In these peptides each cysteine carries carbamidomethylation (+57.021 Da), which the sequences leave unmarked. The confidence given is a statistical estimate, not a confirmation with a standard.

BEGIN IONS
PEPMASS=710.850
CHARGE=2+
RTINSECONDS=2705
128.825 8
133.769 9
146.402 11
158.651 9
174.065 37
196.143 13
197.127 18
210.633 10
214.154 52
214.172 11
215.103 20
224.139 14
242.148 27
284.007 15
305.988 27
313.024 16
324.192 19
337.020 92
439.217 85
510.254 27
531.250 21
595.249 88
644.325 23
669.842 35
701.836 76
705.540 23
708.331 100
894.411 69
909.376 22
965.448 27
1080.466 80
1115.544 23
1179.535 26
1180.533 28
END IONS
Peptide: QLVDAWIEM[Oxidation]GSR 90%
PTMs: oxidation on M9; Theoretical neutral mass: 1419.6816 Da; Share of listed intensity explained: 67%; Backbone bonds with an ion: 6 of 11; Source protein: Vacuolar protein sorting-associated protein 18 homolog (VPS18, Q9P253); Location: 609-620; Organism: Homo sapiens; Neutral mass: 1419.685 Da
Interpreted peaks: [(595.249, "y5"), (708.331, "y6"), (894.411, "y7"), (965.448, "y8"), (1080.466, "y9"), (1179.535, "y10"), (242.148, "b2"), (531.250, "y5-CH4SO"), (1115.544, "y10-CH4SO"), (224.139, "b2-H2O"), (324.192, "b3-NH3"), (439.217, "b4-NH3"), (510.254, "b5-NH3"), (214.154, "a2"), (701.836, "precursor-H2O++"), (215.103, "internal-VD"), (1180.533, "y10 isotope")]

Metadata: Species of origin: Homo sapiens. Digestion enzyme: trypsin. Fragmentation = HCD.